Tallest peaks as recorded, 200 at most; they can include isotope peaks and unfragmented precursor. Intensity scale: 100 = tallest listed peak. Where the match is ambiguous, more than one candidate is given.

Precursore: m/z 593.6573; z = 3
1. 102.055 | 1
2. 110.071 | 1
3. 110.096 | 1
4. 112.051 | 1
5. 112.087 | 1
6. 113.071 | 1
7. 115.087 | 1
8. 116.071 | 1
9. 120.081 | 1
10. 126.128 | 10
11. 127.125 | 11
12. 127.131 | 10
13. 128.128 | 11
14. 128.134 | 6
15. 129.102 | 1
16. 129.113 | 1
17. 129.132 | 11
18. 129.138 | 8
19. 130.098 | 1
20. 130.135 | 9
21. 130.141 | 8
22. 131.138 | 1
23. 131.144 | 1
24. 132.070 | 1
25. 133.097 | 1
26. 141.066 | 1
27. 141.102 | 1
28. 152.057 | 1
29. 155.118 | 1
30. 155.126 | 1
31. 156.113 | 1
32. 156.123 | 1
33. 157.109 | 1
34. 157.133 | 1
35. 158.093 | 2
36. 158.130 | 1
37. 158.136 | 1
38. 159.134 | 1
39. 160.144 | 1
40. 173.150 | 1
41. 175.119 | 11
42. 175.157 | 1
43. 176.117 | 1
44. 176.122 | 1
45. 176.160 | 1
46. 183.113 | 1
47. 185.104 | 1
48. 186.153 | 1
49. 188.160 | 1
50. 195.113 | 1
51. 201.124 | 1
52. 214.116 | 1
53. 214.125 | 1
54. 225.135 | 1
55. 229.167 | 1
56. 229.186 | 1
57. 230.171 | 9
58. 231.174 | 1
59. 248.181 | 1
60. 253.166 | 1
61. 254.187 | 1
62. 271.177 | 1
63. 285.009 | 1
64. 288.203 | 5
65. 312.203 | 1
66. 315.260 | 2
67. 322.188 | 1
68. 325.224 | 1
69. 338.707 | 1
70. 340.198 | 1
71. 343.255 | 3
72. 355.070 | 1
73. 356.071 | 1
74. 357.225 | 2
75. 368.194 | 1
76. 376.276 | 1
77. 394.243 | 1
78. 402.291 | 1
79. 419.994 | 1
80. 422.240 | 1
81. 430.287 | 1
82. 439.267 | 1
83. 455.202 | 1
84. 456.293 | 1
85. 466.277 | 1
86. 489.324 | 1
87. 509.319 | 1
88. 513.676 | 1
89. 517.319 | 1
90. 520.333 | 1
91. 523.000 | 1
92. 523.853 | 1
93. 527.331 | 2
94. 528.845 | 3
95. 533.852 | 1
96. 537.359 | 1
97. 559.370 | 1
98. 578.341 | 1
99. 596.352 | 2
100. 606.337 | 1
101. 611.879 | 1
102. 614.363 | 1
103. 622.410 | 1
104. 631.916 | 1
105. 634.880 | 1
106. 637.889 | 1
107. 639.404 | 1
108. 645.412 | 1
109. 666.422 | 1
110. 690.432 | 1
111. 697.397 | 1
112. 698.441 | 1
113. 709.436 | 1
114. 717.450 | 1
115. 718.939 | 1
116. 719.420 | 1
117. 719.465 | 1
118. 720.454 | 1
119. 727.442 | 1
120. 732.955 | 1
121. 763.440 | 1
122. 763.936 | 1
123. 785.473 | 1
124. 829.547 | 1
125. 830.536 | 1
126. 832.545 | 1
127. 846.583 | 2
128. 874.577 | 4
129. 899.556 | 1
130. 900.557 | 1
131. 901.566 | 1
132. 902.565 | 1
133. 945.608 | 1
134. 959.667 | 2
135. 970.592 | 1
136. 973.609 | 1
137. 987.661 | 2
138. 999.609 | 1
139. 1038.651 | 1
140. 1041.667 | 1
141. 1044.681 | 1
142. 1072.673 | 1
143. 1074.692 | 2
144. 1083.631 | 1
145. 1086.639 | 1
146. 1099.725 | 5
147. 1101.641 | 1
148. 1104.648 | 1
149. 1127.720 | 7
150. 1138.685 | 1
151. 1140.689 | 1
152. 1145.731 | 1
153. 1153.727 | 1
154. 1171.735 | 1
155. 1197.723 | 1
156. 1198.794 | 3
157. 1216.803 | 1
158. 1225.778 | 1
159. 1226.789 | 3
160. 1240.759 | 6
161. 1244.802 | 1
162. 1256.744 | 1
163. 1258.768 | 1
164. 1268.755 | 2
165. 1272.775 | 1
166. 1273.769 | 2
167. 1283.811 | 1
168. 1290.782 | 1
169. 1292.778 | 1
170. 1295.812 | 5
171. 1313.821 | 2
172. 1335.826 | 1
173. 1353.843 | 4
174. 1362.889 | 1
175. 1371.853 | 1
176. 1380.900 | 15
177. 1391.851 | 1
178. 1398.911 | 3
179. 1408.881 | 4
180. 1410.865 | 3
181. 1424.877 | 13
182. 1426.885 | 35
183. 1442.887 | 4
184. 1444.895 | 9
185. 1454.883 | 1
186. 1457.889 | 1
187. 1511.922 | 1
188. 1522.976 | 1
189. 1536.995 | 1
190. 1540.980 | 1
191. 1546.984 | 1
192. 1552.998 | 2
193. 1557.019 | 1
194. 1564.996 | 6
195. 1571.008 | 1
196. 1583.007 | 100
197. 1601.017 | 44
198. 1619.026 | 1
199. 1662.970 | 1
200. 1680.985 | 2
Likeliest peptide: (+229.16)-LSSK(+229.16)LS(+79.97)AVS(+79.97)LR
Est. probability: 90%
Runners-up: none in contention
Modified residues: a TMT 6/10/11-plex tag on the N-terminus, a TMT 6/10/11-plex tag on K4, phosphorylation on S6 and phosphorylation on S9 | Monoisotopic mass: 1777.9510 Da | Precursor error: -0.5 ppm | Matched intensity: 32% | Backbone bonds with an ion: 8 of 10 | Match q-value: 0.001 | Protein: Sorting nexin-17 (SNX17, Q15036) | Residues: 432-442
Ions assigned: 112.087 -> imm. R-NH3, 126.128 -> reporter ion, 127.125 -> reporter ion, 127.131 -> reporter ion, 128.128 -> reporter ion, 128.134 -> reporter ion, 129.113 -> imm. R, 129.132 -> reporter ion, 129.138 -> reporter ion, 130.135 -> reporter ion, 130.141 -> reporter ion, 131.138 -> reporter ion, 131.144 -> reporter ion, 157.109 -> y1-H2O, 158.093 -> y1-NH3, 175.119 -> y1, 176.122 -> y1 M+1, 230.171 -> cleaved tag, 231.174 -> cleaved tag M+1, 271.177 -> y2-NH3, 288.203 -> y2, 315.260 -> a1, 343.255 -> b1, 357.225 -> y3-H3PO4, 402.291 -> a2, 430.287 -> b2, 455.202 -> y3, 456.293 -> y4-H3PO4, 489.324 -> a3, 517.319 -> b3, 527.331 -> y5-H3PO4, 528.845 -> b6-H3PO4++, 697.397 -> b9-H3PO4++, 846.583 -> a4, 874.577 -> b4, 959.667 -> a5, 987.661 -> b5, 1127.720 -> b7-H3PO4, 1226.789 -> b8-H3PO4

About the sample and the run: The biological material was derived from Homo sapiens. Recorded for this sample: strain: iPSC line with NKX2-1 GFP and SFTPC tdTomato reporters; material: iPSC-derived alveolar epithelial type 2 cells; genotype: doxycycline-inducible KRAS G12D in AAVS1; extract: phosphopeptide enrichment; tmt mix: doxycycline vs vehicle. Enzyme: trypsin. Acquired on Q Exactive HF-X. These are deconvoluted peaks, so an ion of higher charge, the precursor included, can appear at its 1+ m/z.